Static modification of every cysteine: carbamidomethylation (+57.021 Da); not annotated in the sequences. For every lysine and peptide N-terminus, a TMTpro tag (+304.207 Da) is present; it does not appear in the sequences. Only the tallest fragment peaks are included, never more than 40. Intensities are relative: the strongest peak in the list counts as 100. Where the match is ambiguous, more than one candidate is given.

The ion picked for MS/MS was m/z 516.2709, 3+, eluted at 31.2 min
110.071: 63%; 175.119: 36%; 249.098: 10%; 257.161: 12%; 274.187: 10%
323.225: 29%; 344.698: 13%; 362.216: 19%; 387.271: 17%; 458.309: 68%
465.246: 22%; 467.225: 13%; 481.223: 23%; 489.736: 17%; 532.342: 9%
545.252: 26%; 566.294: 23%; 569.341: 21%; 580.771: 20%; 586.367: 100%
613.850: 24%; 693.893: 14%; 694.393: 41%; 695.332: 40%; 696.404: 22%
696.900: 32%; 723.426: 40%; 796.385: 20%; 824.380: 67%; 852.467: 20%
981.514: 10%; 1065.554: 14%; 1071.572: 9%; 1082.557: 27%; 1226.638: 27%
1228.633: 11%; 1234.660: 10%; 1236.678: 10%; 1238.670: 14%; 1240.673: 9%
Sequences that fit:
1. CTEEHQAIVR: very high, 99%
Precursor mass error: +0.9 ppm
Matched intensity: 68%
Bond coverage: 9 of 9
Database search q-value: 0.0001
Annotated peaks: 110.071 [H immonium]; 175.119 [y(1)]; 257.161 [y(2)-NH3]; 274.187 [y(2)]; 362.216 [y(6)++]; 387.271 [y(3)]; 458.309 [y(4)]; 465.246 [b(1)]; 481.223 [b(5)++]; 545.252 [b(6)++]; 566.294 [b(2)]; 569.341 [y(5)-NH3]; 580.771 [b(7)++]; 586.367 [y(5)]; 695.332 [b(3)]; 723.426 [y(6)]; 796.385 [a(4)]; 824.380 [b(4)]; 852.467 [y(7)]; 981.514 [y(8)]; 1082.557 [y(9)]

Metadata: Digestion protease: trypsin. Mass spectrometer: Orbitrap Fusion Lumos.